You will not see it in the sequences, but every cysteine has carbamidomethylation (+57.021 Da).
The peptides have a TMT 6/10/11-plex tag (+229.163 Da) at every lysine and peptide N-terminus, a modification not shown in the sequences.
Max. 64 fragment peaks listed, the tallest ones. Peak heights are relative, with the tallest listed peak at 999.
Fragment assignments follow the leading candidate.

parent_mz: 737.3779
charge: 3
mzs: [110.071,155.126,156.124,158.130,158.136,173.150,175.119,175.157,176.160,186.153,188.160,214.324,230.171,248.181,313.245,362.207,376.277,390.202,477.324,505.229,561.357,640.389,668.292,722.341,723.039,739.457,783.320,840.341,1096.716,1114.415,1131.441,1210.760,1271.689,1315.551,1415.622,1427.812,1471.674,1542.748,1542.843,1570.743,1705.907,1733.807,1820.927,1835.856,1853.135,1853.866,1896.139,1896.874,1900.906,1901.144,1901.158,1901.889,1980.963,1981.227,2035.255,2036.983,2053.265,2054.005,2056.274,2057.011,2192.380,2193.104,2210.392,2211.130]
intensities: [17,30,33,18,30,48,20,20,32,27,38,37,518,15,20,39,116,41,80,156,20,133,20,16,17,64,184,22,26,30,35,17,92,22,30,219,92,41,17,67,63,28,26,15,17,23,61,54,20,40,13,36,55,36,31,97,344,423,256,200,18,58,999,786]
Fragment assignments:
* 376.277 = y(1)
* 477.324 = y(2)
* 640.389 = y(3)
* 739.457 = y(4)
* 1096.716 = y(5)
* 1210.760 = y(6)
* 1427.812 = y(8)
* 1542.843 = y(9)
* 1705.907 = y(10)
* 1820.927 = y(11)
* 390.202 = b(1)
* 505.229 = b(2)
* 668.292 = b(3)
* 783.320 = b(4)
* 840.341 = b(5)
* 1114.415 = b(7)
* 1471.674 = b(8)
* 1570.743 = b(9)
* 1733.807 = b(10)
* 362.207 = a(1)
* 1542.748 = a(9)
* 230.171 = whole tag
First choice: CDYDGCNKVYTK
Confidence in the match: 0.99
Chemical formula: C87[13C]12H155N20[15N]3O29S2; Theoretical neutral mass: 2209.1116 Da; Mass error: +0.1 ppm; Explained intensity: 32%; Protein: Krueppel-like factor 3 (KLF3, P57682); Location: 262-273; Organism: Homo sapiens; Observed mass: 2209.112 Da; Residues the ladder does not order: none

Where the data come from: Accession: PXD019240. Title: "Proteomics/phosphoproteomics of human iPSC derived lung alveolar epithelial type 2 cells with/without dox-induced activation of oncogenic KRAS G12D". Species: Homo sapiens. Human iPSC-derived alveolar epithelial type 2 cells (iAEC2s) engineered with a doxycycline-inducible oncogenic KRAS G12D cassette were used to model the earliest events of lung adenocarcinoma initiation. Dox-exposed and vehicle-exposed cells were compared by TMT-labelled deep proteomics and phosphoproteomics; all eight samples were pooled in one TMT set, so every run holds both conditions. Conditions of this sample: strain: iPSC line with NKX2-1 GFP and SFTPC tdTomato reporters; material: iPSC-derived alveolar epithelial type 2 cells; genotype: doxycycline-inducible KRAS G12D in AAVS1; extract: whole proteome; tmt mix: doxycycline vs vehicle. Proteins were digested with trypsin. Instrument for these spectra: Q Exactive HF-X. Peaks come from MaxQuant's processed lists, in which most multiply charged fragments are given as 1+.